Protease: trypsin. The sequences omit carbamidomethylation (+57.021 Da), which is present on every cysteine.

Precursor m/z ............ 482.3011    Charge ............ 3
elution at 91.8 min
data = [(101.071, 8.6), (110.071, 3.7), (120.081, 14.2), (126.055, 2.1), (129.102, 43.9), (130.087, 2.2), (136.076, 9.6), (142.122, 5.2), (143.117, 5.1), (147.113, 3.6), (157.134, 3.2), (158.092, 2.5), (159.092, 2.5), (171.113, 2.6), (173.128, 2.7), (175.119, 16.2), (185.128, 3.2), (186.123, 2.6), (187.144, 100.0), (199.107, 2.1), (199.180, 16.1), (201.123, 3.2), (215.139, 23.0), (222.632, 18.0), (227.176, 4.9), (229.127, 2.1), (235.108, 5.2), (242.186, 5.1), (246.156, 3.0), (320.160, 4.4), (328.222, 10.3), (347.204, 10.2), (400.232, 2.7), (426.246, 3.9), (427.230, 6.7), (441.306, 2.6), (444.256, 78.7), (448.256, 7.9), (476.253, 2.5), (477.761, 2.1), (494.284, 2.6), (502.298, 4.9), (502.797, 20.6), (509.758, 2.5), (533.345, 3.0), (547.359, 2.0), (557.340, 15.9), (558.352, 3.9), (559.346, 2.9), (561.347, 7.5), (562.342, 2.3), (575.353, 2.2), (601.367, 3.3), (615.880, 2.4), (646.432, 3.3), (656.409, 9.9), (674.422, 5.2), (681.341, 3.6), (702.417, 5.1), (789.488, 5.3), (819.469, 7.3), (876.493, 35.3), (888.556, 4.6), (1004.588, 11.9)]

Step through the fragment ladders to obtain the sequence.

The 3+ precursor ion, m/z 482.3011, has neutral mass 1443.881 Da.

y series, reading in from the C-terminus, initial value water plus a proton (19.018):
y1 175.119: +156.101 = R
y2 246.156: +71.037 = A
y3 347.204: +101.048 = T
y4 444.256: +97.052 = P
y5 557.340: +113.084 = L/I
y6 656.409: +99.069 = V
y7 819.469: +163.060 = Y
y8 876.493: +57.024 = G
y9 1004.588: +128.095 = K
Remaining mass between the last y ion and MH+: 440.30 = a gap, not read here

b ions, from the N-terminus, starting at a proton (1.007):
b2 215.139: +214.132 = a gap, perhaps L/I + T
b3 328.222: +113.083 = L/I
b4 441.306: +113.084 = L/I
b(n) 789.488: +348.182 = a gap, not read here
b(n) 888.556: +99.068 = V

From these steps alone: [gap 214.132]LLKGYVLPTAR. Leu and Ile weigh the same, so both are written L.

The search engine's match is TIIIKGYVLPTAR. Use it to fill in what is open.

TI weighs 214.132, for the gap of 214.132.
Peptide mass: 1443.881 Da (calculated).

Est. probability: 99%
Annotation: 136.08 Imm-Y, 158.09 y1-NH3, 171.11 internal PT-CO, 175.12 y1, 186.12 internal KG, 187.14 a2, 199.11 internal PT, 199.18 internal II-CO, 215.14 b2, 222.63 y4++, 227.18 internal II, 229.13 y2-NH3, 242.19 internal IK, 246.16 y2, 320.16 internal GYV, 328.22 b3, 347.20 y3, 426.25 y4-H2O, 427.23 y4-NH3, 441.31 b4, 444.26 y4, 448.26 internal KGYV, 494.28 y9-NH3++, 502.80 y9++, 557.34 y5, 615.88 y11++, 656.41 y6, 789.49 b7, 819.47 y7, 876.49 y8, 888.56 b8, 1004.59 y9